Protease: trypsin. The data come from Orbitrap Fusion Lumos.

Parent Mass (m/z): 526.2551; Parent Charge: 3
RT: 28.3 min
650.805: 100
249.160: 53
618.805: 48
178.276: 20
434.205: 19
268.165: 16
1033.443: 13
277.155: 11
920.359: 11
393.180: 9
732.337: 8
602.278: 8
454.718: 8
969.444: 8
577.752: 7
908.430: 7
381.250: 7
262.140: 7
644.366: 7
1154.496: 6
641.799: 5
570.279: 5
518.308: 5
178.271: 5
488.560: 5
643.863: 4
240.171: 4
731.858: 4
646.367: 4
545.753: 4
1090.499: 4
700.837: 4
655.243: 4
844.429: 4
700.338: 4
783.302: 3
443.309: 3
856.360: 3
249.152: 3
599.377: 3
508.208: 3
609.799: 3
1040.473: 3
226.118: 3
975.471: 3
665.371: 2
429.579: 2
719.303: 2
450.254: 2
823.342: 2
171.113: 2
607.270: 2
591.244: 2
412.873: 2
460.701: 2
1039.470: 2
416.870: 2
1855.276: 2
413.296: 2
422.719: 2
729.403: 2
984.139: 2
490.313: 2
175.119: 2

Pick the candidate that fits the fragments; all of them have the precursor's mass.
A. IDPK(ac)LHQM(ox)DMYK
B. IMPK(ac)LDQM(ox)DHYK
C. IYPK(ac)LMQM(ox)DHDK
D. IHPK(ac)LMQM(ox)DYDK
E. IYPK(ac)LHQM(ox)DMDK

Option E.

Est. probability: 90%
Peak assignments: [(262.140, "y2 +DK"), (393.180, "y3 +M"), (508.208, "y4 +D"), (655.243, "y5 +M(ox)"), (783.302, "y6 +Q"), (920.359, "y7 +H"), (1033.443, "y8 +L"), (602.278, "y9(2+) +K(ac)"), (650.805, "y10(2+) +P"), (434.205, "y10(3+)"), (732.337, "y11(2+) +Y"), (488.560, "y11(3+)"), (277.155, "b2 +IY"), (591.244, "y5-CH4SO"), (719.303, "y6-CH4SO"), (856.360, "y7-CH4SO"), (969.444, "y8-CH4SO"), (570.279, "y9-CH4SO(2+)"), (618.805, "y10-CH4SO(2+)"), (641.799, "y10-H2O(2+)"), (700.338, "y11-CH4SO(2+)"), (249.160, "a2"), (240.171, "internal PK(ac)-CO"), (268.165, "internal PK(ac)"), (381.250, "internal PK(ac)L"), (518.308, "internal PK(ac)LH"), (646.367, "internal PK(ac)LHQ"), (700.837, "y11-CH4SO(2+) iso1")]